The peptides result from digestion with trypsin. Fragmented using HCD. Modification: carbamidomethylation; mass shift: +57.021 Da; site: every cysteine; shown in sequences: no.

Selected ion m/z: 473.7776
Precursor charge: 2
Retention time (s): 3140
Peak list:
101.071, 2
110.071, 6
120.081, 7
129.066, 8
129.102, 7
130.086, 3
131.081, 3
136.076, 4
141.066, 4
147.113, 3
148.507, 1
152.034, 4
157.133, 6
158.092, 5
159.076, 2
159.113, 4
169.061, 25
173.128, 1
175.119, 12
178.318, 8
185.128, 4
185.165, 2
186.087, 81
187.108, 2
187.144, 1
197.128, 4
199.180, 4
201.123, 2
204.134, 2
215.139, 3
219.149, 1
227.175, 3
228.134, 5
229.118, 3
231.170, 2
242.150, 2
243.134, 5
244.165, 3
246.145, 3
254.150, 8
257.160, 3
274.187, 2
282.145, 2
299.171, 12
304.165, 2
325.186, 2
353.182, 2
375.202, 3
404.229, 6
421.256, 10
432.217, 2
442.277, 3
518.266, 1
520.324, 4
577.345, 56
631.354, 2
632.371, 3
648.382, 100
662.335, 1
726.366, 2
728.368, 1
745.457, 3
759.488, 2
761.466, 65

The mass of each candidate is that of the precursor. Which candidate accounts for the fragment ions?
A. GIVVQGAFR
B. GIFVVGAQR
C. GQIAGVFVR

C

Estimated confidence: 99%
Ion assignments: 101.071 is immonium Q, 120.081 is immonium F, 129.066 is int AG, 157.133 is int IA-28, 158.092 is a2, 169.061 is b2-17, 175.119 is y1, 185.128 is int IA, 186.087 is b2, 228.134 is int AGV, 242.150 is int QI, 257.160 is y2-17, 274.187 is y2, 282.145 is b3-17, 299.171 is b3, 304.165 is int GVF, 353.182 is b4-17, 375.202 is int AGVF, 404.229 is y3-17, 421.256 is y3, 520.324 is y4, 577.345 is y5, 631.354 is y6-17, 648.382 is y6, 761.466 is y7